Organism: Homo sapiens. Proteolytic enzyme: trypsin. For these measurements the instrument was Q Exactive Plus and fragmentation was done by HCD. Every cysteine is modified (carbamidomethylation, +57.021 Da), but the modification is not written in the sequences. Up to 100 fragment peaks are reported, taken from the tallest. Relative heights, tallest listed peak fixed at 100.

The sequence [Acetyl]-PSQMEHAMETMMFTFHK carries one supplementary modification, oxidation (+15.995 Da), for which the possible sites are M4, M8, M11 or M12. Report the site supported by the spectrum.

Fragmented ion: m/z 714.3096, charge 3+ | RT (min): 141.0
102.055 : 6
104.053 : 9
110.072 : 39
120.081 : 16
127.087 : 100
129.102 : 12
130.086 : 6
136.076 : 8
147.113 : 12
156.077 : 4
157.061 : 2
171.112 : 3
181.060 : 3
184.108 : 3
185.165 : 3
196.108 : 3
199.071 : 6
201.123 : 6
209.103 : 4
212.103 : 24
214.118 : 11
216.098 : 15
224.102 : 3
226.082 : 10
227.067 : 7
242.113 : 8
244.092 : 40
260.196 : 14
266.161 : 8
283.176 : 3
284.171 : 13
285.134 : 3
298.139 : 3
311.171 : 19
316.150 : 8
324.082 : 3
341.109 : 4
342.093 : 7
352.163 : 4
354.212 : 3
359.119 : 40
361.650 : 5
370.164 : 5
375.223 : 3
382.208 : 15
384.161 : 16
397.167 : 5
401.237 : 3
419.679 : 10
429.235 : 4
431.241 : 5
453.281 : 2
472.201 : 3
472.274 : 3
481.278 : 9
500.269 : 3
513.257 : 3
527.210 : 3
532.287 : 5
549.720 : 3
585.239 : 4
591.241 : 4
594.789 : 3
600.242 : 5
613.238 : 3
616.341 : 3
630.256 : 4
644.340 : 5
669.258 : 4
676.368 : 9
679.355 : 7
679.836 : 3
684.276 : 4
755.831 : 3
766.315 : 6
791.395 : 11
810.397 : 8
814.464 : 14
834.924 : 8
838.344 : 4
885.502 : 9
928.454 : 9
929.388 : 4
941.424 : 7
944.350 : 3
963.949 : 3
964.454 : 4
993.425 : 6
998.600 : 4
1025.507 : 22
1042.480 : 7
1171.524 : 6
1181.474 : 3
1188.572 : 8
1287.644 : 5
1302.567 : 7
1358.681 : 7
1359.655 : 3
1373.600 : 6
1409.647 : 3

The site turns out to be M4: [Acetyl]-PSQM[Oxidation]EHAMETMMFTFHK. Ion(s) y12^2+ at 755.831, y10 at 1302.567 and y11 at 1373.600: match for M4, no match for M8. Placement on M4 fits y7 at 941.424, y8 at 1042.480 and y10 at 1302.567; placement on M11 does not. y6 at 810.397, y8 at 1042.480 and y10 at 1302.567 can be explained by M4 but not by M12.

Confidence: strong
Assignments: 147.113 (y1) | 284.171 (y2) | 431.241 (y3) | 532.287 (y4) | 679.355 (y5) | 810.397 (y6) | 941.424 (y7) | 1042.480 (y8) | 1171.524 (y9) | 1302.567 (y10) | 1373.600 (y11) | 755.831 (y12^2+) | 129.102 (y1-H2O) | 130.086 (y1-NH3) | 266.161 (y2-H2O) | 102.055 (immonium E) | 104.053 (immonium M) | 110.072 (immonium H) | 120.081 (immonium F)